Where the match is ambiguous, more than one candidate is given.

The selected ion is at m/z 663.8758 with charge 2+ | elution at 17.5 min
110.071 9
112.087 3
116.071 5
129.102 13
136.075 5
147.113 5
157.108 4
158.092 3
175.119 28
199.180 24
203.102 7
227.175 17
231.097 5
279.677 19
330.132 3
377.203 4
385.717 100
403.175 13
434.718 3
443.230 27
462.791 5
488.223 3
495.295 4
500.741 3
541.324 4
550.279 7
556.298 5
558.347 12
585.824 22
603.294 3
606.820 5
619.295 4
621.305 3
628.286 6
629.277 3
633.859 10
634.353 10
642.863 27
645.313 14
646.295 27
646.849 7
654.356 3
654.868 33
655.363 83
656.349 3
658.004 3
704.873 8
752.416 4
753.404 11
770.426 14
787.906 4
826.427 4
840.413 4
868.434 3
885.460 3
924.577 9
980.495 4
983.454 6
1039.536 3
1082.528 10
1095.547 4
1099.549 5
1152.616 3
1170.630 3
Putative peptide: RMDIRPNLGVR
ID confidence: very likely, 90%
Mods: none; Elemental formula: C55H99N21O15S; Source protein: Biosynthetic arginine decarboxylase (speA, B2UM33); Protein's organism: Akkermansia muciniphila; Measured neutral mass: 1325.737 Da; Order not shown by the fragments: M2-D3, I4-P6, N7-V10
Ion assignments: 112.09: Imm-R-NH3; 157.11: y1-H2O; 158.09: y1-NH3; 175.12: y1; 279.68: y5(2+); 403.18: b3; 462.79: y8(2+); 585.82: y10(2+); 654.36: b5-H2O; 654.87: precursor-H2O(2+); 655.36: precursor-NH3(2+); 924.58: y8; 1152.62: b10; 1170.63: y10

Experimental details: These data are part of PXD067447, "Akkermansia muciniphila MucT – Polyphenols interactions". The sample is from Akkermansia muciniphila ATCC BAA-835. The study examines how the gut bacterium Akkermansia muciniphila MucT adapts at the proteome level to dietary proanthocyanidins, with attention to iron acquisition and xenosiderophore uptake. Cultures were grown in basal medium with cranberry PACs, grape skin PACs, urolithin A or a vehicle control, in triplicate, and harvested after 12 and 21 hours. Recorded for this sample: strain: MucT (ATCC BAA-835); material: cells; medium: basal medium; treatment: vehicle control; time: 21 h. The digestion used trypsin. Peptides were fragmented with HCD and the spectra were recorded on Orbitrap Exploris 480.